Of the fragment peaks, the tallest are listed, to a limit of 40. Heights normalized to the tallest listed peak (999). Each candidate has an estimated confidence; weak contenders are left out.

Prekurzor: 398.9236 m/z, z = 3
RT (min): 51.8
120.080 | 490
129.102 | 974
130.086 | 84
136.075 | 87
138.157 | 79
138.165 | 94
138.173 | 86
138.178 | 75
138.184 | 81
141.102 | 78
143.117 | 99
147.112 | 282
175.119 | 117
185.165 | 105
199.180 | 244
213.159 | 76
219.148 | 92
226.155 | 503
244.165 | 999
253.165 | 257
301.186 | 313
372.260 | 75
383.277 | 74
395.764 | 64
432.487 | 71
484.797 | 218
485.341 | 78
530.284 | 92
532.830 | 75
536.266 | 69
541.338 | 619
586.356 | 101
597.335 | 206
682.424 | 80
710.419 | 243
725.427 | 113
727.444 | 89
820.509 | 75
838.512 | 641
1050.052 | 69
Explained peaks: 147.112 [y1 +K], 244.165 [y2 +P], 372.260 [y3 +K], 485.341 [y4 +L], 484.797 [y8^2+], 541.338 [y9^2+ +L], 383.277 [b3 +LLR], 710.419 [b6 +PTE], 129.102 [y1-18], 130.086 [y1-17], 226.155 [y2-18], 532.830 [y9-17^2+], 199.180 [a2], 682.424 [a6]
Best hit: LLRPTELKPK (confidence 0.99)
Modified residues: none
Precursor mass error: -0.5 ppm
Intensity explained: 55%
Precursor neutral mass: 1193.749 Da
Specificity: one end was not made by the enzyme
Order taken from the database: P4-E6

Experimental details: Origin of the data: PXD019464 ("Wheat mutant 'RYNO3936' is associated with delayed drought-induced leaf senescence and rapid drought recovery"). The biological material was derived from Triticum aestivum. Wheat mutant RYNO3936 and its wild-type parent Tugela DN were subjected to water deficit stress and re-watering. Leaf proteomes were compared over time (day 0, 7, 14, 21) by iTRAQ LC-MS. Sample details: material: leaf. Peptides were produced with trypsin as the protease. Measured on Orbitrap Fusion.